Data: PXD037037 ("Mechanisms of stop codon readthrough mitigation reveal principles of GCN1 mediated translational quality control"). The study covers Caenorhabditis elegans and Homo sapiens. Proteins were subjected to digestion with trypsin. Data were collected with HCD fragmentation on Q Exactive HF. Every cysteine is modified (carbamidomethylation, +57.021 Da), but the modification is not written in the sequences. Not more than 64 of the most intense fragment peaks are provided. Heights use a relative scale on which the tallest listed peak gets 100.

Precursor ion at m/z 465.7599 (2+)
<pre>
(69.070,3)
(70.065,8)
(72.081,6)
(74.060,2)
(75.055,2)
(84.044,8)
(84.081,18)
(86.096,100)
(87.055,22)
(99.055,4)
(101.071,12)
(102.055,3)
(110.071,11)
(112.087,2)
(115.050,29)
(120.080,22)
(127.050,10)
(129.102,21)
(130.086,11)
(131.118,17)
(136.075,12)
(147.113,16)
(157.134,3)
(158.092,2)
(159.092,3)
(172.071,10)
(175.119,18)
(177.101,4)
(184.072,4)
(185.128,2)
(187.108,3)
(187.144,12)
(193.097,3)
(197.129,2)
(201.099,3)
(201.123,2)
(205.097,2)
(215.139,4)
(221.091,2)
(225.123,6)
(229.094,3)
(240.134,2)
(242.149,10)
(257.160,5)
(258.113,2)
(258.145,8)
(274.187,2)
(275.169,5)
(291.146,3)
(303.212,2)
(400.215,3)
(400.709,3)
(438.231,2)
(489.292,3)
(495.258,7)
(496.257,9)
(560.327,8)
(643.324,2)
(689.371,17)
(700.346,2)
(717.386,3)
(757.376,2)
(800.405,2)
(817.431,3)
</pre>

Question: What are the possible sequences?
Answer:
1. IQEAWKR (0.99)

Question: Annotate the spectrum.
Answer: y1 (175.12); y2 (303.21); y3 (489.29); y4 (560.33); y5 (689.37); y6 (817.43); b2 (242.15); y1-NH3 (158.09); y6-NH3 (800.41); y6-H2O^2+ (400.22); y6-NH3^2+ (400.71); b2-NH3 (225.12); immonium E-H2O (84.04); immonium K-NH3 (84.08); immonium L/I (86.10); immonium Q (101.07); immonium E (102.06); immonium R-NH3 (112.09); immonium W (159.09)
Further peaks fit a co-eluting peptide: GGGGGFGYQK, charge 2, m/z 464.22; its peaks: b2 (115.05); y1 (147.11); b3 (172.07); b4 (229.09); y2 (275.17); y3 (438.23); y4 (495.26)